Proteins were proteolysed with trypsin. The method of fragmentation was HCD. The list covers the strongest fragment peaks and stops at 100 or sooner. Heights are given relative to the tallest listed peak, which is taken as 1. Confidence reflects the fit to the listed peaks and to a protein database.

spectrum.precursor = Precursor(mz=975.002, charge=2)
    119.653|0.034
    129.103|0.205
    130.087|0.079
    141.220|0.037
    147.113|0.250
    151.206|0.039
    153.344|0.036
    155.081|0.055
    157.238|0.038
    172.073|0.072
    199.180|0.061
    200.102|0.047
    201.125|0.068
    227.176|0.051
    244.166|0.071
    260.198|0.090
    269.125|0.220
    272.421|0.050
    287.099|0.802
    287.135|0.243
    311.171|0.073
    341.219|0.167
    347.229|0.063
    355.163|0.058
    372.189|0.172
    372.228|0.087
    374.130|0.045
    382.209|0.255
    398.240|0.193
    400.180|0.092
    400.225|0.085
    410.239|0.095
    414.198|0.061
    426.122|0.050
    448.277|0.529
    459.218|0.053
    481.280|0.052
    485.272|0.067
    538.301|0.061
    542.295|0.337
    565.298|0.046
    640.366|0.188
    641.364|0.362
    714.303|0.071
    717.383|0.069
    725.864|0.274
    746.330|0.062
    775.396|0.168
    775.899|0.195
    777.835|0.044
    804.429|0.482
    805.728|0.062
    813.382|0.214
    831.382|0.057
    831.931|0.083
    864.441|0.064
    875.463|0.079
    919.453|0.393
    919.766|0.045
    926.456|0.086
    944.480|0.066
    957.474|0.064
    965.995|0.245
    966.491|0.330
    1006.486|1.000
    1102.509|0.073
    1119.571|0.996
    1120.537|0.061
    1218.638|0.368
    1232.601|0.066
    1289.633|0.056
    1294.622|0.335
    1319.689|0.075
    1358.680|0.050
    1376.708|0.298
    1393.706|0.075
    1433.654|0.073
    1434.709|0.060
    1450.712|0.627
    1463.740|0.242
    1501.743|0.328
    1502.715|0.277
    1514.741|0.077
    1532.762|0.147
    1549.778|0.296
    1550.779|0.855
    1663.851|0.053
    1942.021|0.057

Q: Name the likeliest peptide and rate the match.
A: AGASIVGVNC(+57.02)RFGPDTSLK
Estimated probability: 99%

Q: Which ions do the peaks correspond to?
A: [(129.103, "y1-H2O+"), (130.087, "y1-NH3+"), (147.113, "y1+"), (200.102, "b3+"), (260.198, "y2+"), (269.125, "b4-H2O+"), (287.135, "b4+"), (347.229, "y3+"), (382.209, "b5-H2O+"), (400.225, "b5+"), (448.277, "y4+"), (481.280, "b6-H2O+"), (538.301, "b7-H2O+"), (717.383, "y7+"), (725.864, "y13++"), (775.396, "y14++"), (775.899, "y14++ M+1"), (831.931, "y15++"), (864.441, "y8+"), (875.463, "y16++"), (965.995, "prec-H2O++"), (966.491, "prec-NH3++"), (1232.601, "b12+"), (1289.633, "b13+"), (1294.622, "y11+"), (1393.706, "y12+"), (1450.712, "y13+"), (1501.743, "b15+"), (1532.762, "y14-NH3+"), (1549.778, "y14+")]

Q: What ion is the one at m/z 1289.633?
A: Identity of m/z 1289.633: b13+ - the first 13 residues (AGASIVGVNCRFG), charge 1+.